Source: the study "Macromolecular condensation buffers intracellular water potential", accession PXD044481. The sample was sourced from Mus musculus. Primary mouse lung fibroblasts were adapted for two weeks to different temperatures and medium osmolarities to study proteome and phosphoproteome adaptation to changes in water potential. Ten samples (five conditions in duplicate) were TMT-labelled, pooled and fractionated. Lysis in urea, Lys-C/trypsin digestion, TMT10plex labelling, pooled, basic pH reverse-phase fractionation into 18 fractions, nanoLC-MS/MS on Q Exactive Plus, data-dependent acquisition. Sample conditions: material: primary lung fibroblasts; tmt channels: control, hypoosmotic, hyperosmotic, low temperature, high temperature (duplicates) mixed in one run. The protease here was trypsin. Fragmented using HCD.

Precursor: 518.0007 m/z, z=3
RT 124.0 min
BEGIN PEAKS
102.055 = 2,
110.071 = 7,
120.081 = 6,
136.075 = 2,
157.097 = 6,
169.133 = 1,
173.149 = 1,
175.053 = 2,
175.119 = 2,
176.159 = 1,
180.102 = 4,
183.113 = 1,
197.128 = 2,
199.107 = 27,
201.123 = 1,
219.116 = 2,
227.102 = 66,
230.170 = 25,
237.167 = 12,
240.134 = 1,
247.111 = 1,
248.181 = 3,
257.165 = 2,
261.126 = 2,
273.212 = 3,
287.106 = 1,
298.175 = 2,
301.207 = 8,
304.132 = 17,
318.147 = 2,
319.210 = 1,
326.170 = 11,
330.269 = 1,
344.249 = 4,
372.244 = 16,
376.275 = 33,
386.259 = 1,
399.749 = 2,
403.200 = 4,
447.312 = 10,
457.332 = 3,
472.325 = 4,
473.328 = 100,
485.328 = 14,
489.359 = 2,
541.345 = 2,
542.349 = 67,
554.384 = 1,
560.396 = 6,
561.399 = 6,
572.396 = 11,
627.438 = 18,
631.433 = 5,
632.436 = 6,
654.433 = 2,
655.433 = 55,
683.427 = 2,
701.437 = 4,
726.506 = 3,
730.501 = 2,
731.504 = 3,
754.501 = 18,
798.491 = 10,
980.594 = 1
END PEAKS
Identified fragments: y1 +K(+229.16) 376.275, y2 +P 473.328, y2^2 237.167, y3 +V 572.396, y4 +E 701.437, y5 +P 798.491, y5^2 399.749, b1 +(+229.16)-A 301.207, b2 +A 372.244, b3 +I 485.328, b4 +G 542.349, b5 +L 655.433, b6 +V 754.501, b8 +PE 980.594, y3-H2O 554.384, y4-H2O 683.427, a1 273.212, a2 344.249, a3 457.332, a5 627.438, a6 726.506, internal VP-CO 169.133, internal VP 197.128, internal PE-CO 199.107, internal PE 227.102, internal VPE 326.170, imm E 102.055, intact tag 230.170
Candidate sequences:
  (+229.16)-AAIGLVPEVPK(+229.16) (0.99)
Mass error: +0.1 ppm; Bonds covered: 10 of 10; Protein match: VPS35 endosomal protein-sorting factor-like (Vps35l, Q8BWQ6); Species: Mus musculus; Neutral mass: 1550.980 Da; Residues the ladder does not order: none